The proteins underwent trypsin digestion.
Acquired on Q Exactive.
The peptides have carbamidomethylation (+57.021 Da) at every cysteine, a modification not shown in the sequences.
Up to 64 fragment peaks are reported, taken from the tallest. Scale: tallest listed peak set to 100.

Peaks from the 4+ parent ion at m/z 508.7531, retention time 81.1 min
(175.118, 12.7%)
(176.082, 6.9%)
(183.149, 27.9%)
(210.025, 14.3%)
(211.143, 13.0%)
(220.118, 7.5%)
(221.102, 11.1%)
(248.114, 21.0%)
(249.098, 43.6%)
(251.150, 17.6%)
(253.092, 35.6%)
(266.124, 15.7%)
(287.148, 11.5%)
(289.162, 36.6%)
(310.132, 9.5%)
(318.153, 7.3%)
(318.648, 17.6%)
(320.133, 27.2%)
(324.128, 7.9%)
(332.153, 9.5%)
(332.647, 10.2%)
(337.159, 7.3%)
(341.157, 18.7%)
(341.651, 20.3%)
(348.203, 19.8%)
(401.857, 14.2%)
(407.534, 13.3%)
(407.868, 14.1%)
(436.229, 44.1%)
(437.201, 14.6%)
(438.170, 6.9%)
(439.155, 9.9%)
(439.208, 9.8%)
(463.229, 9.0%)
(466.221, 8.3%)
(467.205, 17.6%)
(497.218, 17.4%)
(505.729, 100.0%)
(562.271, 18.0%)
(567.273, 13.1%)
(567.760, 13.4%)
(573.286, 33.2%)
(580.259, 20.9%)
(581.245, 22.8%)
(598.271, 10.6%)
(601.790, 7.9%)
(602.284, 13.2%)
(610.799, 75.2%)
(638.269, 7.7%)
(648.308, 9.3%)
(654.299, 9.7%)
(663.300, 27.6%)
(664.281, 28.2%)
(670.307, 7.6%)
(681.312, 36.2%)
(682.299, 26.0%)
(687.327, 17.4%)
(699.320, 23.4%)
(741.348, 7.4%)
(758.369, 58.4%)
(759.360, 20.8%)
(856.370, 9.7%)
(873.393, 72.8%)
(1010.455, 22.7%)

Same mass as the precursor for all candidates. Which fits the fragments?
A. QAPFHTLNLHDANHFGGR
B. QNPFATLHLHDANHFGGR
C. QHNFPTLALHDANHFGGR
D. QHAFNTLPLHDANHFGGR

QHAFNTLPLHDANHFGGR, candidate D. Matched ions (b and y): 12 for A, 12 for B, 13 for C and 18 for D.

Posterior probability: 99%
Ion assignments: {"y1": 175.118, "int. LP-28": 183.149, "int. LP": 211.143, "b2-18": 248.114, "b2-17": 249.098, "int. LH": 251.150, "int. HD": 253.092, "b2": 266.124, "y5(2+)": 287.148, "y3": 289.162, "b3-17": 320.133, "int. HDA": 324.128, "b3": 337.159, "b6-18(2+)": 341.157, "b6-17(2+)": 341.651, "int. PLH": 348.203, "y11(3+)": 407.534, "y11(3+) iso1": 407.868, "y4": 436.229, "y8(2+)": 437.201, "int. HDAN": 438.170, "int. PLHD": 463.229, "b4-18": 466.221, "b4-17": 467.205, "y9-17(2+)": 497.218, "y9(2+)": 505.729, "y10(2+)": 562.271, "y5": 573.286, "b5-18": 580.259, "b5-17": 581.245, "b5": 598.271, "y11-18(2+)": 601.790, "y11-17(2+)": 602.284, "y11(2+)": 610.799, "int. PLHDAN": 648.308, "y6-17": 670.307, "b6-18": 681.312, "b6-17": 682.299, "y6": 687.327, "b6": 699.320, "y7-17": 741.348, "y7": 758.369, "y8-17": 856.370, "y8": 873.393, "y9": 1010.455}